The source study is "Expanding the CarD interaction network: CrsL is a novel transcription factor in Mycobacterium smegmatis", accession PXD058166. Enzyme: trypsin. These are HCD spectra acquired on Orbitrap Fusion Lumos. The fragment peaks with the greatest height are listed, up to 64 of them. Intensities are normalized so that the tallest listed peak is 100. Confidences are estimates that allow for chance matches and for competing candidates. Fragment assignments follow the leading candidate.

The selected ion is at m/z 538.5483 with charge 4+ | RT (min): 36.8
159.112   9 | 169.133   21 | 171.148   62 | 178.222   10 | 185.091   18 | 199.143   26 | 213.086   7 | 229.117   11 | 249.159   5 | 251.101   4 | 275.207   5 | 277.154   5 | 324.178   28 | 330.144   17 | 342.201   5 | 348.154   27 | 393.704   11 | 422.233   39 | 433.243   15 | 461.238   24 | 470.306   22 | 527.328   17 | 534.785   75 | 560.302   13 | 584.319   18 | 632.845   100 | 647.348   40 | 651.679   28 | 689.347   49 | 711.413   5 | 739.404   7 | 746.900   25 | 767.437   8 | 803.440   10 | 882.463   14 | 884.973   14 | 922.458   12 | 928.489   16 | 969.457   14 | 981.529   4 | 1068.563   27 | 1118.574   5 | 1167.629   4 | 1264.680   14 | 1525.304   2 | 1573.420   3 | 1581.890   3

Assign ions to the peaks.
- 275.207: y2 +KK
- 767.437: y6
- 882.463: y7 +D
- 981.529: y8 +V
- 1068.563: y9 +S
- 534.785: y9++
- 1167.629: y10 +V
- 584.319: y10++
- 1264.680: y11 +P
- 632.845: y11++
- 422.233: y11+++
- 746.900: y13++ +LD
- 803.440: y14++ +L
- 884.973: y15++ +Y
- 928.489: y16++ +S
- 651.679: y17+++ +P
- 199.143: b2 +VV
- 171.148: a2
- 185.091: internal PS
- 213.086: internal DP
- 229.117: internal LD
- 249.159: internal YL-CO
- 251.101: internal SY
- 277.154: internal YL
- 330.144: internal PSY-H2O
- 342.201: internal LLD
- 348.154: internal PSY
- 461.238: internal PSYL
- 689.347: internal PSYLLD

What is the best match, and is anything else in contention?
VVPSYLLDPVSVDKSNYKK (almost certain, 99%)
Apparently also in the isolation window: TRVIGPDDDPDFLR, 3+, precursor 539.27. Ions: b4 470.306, b5 527.328, y5 647.348, b7 739.404, b9 969.457